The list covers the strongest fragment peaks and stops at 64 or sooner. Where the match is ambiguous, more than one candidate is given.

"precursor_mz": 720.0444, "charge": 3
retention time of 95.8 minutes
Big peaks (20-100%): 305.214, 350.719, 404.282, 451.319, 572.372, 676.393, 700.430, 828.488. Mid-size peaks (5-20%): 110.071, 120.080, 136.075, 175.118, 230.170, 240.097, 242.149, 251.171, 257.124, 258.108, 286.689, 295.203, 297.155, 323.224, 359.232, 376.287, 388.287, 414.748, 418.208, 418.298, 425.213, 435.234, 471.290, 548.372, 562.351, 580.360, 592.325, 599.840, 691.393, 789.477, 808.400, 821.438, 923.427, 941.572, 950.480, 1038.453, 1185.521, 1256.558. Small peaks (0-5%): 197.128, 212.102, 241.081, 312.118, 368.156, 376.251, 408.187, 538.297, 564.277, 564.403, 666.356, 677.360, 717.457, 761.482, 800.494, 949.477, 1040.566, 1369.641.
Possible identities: {"K[TMTpro]ENIIAFDDMIEPYR": "99%"}
Molecular formula: C91[13C]7H153N21[15N]2O29S
Mass error: +0.6 ppm
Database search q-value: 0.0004
Species: Mus musculus
Fragment matches: 676.393: b3, 305.214: whole tag, 1256.558: y10, 435.234: y3, 562.351: b2, 789.477: b4, 1185.521: y9, 120.080: F immonium, 808.400: y6, 923.427: y7, 175.118: y1, 136.075: Y immonium, 1038.453: y8, 418.208: y3-NH3, 564.277: y4, 761.482: a4, 677.360: y5, 1369.641: y11

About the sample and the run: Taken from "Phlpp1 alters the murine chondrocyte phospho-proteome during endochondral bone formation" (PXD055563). Taxon: Mus musculus. The sample: material: chondrocytes; extract: total protein (unenriched); fraction: 10. Digested with trypsin. Measurements were performed with Orbitrap Fusion Lumos as the instrument.